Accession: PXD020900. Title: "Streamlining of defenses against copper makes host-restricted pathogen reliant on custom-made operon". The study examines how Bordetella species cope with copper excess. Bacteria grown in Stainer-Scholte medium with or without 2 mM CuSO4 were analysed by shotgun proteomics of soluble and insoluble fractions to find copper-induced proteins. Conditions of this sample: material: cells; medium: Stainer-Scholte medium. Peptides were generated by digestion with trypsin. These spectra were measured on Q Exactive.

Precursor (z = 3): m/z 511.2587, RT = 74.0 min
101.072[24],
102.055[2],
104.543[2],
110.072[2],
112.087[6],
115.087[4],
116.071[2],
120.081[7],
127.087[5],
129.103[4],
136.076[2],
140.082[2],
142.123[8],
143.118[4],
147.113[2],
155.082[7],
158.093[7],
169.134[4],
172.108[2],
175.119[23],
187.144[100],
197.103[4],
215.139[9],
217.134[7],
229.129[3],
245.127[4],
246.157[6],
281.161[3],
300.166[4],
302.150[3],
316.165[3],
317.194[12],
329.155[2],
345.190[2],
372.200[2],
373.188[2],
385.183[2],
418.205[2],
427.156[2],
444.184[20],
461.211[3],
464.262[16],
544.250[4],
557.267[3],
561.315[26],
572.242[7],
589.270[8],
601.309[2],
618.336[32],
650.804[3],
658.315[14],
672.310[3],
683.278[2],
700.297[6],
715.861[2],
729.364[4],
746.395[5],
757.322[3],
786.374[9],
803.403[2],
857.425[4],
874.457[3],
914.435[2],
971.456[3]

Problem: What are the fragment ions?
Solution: [(101.072, "Q immonium"), (112.087, "R-NH3 immonium"), (120.081, "F immonium"), (127.087, "GP-CO internal"), (155.082, "GP internal"), (158.093, "y1-NH3"), (175.119, "y1"), (187.144, "a2"), (215.139, "b2"), (217.134, "PF-CO internal"), (229.129, "y2-NH3"), (245.127, "PF internal"), (246.157, "y2"), (281.161, "y5++"), (300.166, "y3-NH3"), (302.150, "GPF internal"), (316.165, "PFA internal"), (317.194, "y3"), (329.155, "GRD internal"), (373.188, "GPFA internal"), (444.184, "GRDD internal"), (464.262, "y4"), (544.250, "y10-NH3++"), (561.315, "y5"), (601.309, "y6-NH3"), (618.336, "y6"), (650.804, "y12-NH3++"), (658.315, "b6"), (715.861, "y13++"), (729.364, "y7-NH3"), (746.395, "y7"), (786.374, "b7"), (857.425, "y8-NH3"), (874.457, "y8"), (914.435, "b8"), (971.456, "b9")]

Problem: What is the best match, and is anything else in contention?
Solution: TIGRDDQQGPFAAR
Confidence: 99%

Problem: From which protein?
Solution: Leucine-specific-binding protein LivK (L490_2724, A0ABR4RJF3), residues 144 to 157.

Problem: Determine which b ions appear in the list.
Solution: b2, b6, b7, b8 and b9.

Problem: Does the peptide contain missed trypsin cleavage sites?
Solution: 1 missed: after R4.